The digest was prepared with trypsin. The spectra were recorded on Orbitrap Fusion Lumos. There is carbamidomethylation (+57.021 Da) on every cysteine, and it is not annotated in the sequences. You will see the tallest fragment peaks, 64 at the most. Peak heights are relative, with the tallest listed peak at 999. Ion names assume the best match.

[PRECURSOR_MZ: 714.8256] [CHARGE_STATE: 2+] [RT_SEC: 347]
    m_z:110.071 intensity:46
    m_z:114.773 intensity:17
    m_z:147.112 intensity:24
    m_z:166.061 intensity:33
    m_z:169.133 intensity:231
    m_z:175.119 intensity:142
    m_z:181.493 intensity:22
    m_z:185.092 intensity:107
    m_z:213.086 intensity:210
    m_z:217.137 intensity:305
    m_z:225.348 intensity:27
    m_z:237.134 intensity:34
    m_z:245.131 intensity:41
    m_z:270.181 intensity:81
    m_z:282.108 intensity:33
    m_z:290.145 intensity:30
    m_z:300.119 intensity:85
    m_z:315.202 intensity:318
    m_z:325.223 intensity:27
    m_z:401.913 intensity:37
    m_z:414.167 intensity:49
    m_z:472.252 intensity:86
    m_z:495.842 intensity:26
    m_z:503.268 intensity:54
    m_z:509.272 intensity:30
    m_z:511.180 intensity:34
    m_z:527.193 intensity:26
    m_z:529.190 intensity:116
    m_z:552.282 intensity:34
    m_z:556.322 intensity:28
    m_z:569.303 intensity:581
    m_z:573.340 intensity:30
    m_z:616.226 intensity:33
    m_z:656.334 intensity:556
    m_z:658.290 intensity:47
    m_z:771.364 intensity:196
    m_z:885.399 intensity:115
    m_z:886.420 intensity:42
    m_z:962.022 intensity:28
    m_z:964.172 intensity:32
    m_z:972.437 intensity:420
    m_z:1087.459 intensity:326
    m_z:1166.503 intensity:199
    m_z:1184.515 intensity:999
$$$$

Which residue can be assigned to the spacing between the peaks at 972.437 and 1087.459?
It works out to 115.022, which fits aspartate (D) (residue mass 115.027).

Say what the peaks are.
175.119 y1 +R
472.252 y4 +PAE
569.303 y5 +P
656.334 y6 +S
771.364 y7 +D
885.399 y8 +N
972.437 y9 +S
1087.459 y10 +D
1184.515 y11 +P
245.131 b2 +IM
658.290 b6
552.282 y5-NH3
1166.503 y11-H2O
217.137 a2
185.092 internal SP
213.086 internal PD
282.108 internal PDS-H2O
300.119 internal PDS
529.190 internal PDSND

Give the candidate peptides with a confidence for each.
IMPDSNDSPPAER
P(correct): 99%

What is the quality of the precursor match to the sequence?
The calculated m/z comes out at 714.8248, for an error of +1.1 ppm.

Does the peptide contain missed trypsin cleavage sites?
No missed sites.

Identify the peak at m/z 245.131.
The peak at m/z 245.131 comes from b2, that is, the first 2 residues (IM), charge 1+.